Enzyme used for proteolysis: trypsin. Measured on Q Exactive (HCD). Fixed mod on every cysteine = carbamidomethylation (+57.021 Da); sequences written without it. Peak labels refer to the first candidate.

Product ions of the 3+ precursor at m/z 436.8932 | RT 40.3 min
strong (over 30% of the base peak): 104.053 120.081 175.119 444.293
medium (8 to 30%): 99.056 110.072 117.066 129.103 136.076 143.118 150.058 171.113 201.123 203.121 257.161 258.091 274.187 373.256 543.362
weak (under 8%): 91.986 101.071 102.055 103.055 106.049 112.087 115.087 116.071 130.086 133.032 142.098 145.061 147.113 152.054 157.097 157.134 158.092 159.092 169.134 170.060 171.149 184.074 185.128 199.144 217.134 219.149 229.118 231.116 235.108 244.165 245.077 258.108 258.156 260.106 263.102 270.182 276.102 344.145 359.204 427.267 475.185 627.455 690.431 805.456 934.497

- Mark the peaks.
  102.06 → imm E
104.05 → imm M
112.09 → imm R-NH3
117.07 → a2
120.08 → imm F
143.12 → internal-VA-CO
145.06 → b2
158.09 → y1-NH3
171.11 → internal-VA
171.15 → internal-VV-CO
175.12 → y1
199.14 → internal-VV
201.12 → internal-VE-CO
203.12 → internal-MV-CO
229.12 → internal-VE
231.12 → internal-MV
235.11 → internal-DF-CO
245.08 → internal-ED
257.16 → y2-NH3
258.09 → b3-H2O
263.10 → internal-DF
270.18 → internal-VAV
274.19 → y2
276.10 → b3
344.15 → internal-VED
373.26 → y3
427.27 → y4-NH3
444.29 → y4
475.19 → internal-MVED
543.36 → y5
690.43 → y6
805.46 → y7
934.50 → y8

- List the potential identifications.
  - GSMVEDFVAVVR: 99%

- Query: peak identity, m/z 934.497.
  It is y8 at m/z 934.497: the last 8 residues (EDFVAVVR), charge 1+.

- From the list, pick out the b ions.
  b2 and b3.

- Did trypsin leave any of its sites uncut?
  No.